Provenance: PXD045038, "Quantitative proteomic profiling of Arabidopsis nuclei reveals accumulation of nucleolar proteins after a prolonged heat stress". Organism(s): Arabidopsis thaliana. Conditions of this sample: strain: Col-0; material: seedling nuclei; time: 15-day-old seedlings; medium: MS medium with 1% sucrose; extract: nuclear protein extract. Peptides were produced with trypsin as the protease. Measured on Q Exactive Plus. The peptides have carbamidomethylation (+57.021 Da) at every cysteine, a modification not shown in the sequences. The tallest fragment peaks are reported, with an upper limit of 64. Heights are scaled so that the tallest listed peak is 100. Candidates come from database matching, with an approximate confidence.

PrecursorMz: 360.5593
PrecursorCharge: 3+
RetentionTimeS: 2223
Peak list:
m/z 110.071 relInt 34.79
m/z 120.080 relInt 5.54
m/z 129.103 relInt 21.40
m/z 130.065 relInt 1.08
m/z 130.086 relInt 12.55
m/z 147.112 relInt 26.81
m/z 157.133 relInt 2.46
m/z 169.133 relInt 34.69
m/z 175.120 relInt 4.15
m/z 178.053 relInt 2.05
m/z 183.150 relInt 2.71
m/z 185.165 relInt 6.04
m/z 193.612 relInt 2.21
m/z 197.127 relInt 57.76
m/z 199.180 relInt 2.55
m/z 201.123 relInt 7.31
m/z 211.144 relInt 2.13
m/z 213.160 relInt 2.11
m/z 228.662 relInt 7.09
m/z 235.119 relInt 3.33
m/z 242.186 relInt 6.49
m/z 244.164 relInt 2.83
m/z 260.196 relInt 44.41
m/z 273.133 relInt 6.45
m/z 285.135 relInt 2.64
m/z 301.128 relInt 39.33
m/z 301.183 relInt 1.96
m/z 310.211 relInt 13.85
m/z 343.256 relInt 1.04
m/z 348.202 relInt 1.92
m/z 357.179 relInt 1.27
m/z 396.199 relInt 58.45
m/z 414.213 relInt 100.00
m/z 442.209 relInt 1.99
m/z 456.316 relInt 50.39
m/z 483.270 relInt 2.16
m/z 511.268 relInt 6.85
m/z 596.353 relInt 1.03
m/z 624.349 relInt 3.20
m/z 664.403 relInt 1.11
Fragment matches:
y1 +K	147.112
y2 +I	260.196
y4 +PV	456.316
y4++	228.662
b2 +HY	301.128
b3 +L	414.213
b4 +P	511.268
b5 +L	624.349
y1-H2O	129.103
y1-NH3	130.086
y2-H2O	242.186
b3-H2O	396.199
a2	273.133
a4	483.270
a5	596.353
internal PV-CO	169.133
internal LP-CO	183.150
internal VI-CO	185.165
internal PV	197.127
internal LP	211.144
internal VI	213.160
internal LPV	310.211
imm. H	110.071
Match: HYLPLPVIK (prob. 99%)
Modifications: none | Error: +2.0 ppm | Measured neutral mass: 1078.656 Da